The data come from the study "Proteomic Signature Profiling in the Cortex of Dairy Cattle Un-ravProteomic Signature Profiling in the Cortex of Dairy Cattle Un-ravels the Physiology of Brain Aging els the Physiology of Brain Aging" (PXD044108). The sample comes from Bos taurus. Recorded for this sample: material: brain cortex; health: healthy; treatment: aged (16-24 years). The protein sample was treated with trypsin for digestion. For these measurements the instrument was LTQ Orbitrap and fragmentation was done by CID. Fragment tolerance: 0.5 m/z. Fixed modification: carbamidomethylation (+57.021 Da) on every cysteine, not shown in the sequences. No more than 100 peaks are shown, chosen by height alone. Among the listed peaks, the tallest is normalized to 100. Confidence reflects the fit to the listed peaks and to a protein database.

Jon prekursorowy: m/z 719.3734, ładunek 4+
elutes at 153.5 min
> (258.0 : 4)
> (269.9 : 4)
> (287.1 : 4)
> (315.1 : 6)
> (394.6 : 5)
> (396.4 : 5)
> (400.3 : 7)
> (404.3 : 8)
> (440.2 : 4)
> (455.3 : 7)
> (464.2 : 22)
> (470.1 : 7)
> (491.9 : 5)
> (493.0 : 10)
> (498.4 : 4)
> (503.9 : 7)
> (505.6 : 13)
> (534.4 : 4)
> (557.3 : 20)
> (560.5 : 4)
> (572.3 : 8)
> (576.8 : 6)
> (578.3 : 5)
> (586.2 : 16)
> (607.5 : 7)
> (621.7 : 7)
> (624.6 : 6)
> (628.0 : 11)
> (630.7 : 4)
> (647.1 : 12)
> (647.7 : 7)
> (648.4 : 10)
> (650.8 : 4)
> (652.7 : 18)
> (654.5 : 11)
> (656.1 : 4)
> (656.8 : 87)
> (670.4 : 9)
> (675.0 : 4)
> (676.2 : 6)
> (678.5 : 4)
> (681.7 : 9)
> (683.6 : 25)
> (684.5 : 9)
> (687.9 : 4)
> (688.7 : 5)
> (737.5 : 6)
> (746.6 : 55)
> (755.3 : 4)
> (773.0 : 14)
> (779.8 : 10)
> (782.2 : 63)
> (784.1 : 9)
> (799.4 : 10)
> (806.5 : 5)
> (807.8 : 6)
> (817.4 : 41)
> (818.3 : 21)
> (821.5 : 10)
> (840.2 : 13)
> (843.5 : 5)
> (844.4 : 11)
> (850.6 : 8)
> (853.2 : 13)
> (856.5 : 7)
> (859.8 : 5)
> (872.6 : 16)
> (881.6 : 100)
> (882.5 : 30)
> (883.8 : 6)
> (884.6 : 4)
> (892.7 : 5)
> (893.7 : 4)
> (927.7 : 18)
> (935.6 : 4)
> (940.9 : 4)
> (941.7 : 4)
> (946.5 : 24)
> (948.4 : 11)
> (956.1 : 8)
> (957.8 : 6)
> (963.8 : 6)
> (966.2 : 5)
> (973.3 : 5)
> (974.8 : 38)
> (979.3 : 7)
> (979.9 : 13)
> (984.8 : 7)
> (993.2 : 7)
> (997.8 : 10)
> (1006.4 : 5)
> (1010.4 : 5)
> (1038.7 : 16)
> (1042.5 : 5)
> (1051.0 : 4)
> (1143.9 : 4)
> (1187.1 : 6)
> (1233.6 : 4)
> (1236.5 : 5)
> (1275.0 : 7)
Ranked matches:
1. RLSLEAEGAGEGAAAAGAELSALEEAFRK (99%)
Modified residues: none
Molecular formula: C122H200N36O44
Calculated mass: 2873.4519 Da
Share of listed intensity explained: 52%
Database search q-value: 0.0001
Source protein: Tubulin polymerization-promoting protein (TPPP, Q27957)
Position in protein: 28-56
Order taken from the database: R1-S3, L4-A6, G8-A9, A16-A18, E19-K29
Labelled peaks:
mz,ion
881.6,y18 2+
656.8,b14 2+
782.2,y15 2+
746.6,y14 2+
817.4,y16 2+
974.8,y20 2+
683.6,b15-H2O 2+
946.5,y8-NH3 or y19 2+
464.2,b9 2+
557.3,b11 2+
1038.7,y22 2+
586.2,b12 2+
872.6,y18-H2O 2+
773.0,y15-H2O 2+
853.2,y17 2+
840.2,y26 3+
647.1,y11 2+
799.4,b7
493.0,b10 2+
670.4,b6